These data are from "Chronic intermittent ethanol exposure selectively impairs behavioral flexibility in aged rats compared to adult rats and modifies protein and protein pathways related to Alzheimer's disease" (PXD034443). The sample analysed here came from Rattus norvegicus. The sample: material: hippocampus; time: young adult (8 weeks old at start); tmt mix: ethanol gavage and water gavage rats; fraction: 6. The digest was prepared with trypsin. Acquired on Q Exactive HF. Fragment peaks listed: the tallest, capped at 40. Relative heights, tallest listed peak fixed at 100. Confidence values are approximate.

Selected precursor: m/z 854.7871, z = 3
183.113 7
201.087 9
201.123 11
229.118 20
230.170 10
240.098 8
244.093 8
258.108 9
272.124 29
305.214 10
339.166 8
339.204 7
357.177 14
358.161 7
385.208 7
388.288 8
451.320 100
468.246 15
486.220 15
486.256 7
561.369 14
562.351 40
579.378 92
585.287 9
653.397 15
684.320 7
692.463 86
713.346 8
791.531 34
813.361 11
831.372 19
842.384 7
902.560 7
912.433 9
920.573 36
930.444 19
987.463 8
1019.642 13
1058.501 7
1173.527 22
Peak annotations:
451.320	y1
579.378	y2
692.463	y3
562.351	y2-NH3
920.573	y5
791.531	y4
272.124	b3
1173.527	b12
229.118	int EV
930.444	b9
831.372	b8
468.246	b5-H2O
486.220	int DLEQ
357.177	int EQV
561.369	y2-H2O
1019.642	y6
201.123	int EV-CO
813.361	b8-H2O
305.214	intact tag
912.433	b9-H2O
201.087	b2
258.108	int EQ
240.098	int EQ-H2O
244.093	int GAD
339.166	int EQV-H2O
987.463	b10
486.256	b5
902.560	y5-H2O
358.161	int EEV
385.208	b4
684.320	b7-H2O
1058.501	b11
Proposed peptide: EAALTSEEVGADLEQVEVLQK[+304.2071] [0.99]
Modifications: a TMTpro tag on K21
Chemical formula: C104[13C]7H185N25[15N]2O41
Calculated monoisotopic mass: 2561.3397 Da
Explained intensity: 91%
Bond coverage: 15 of 20
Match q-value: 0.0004
Neutral mass: 2561.339 Da
Stretches of unproven order: E1-A2, S6-E8, L13-Q15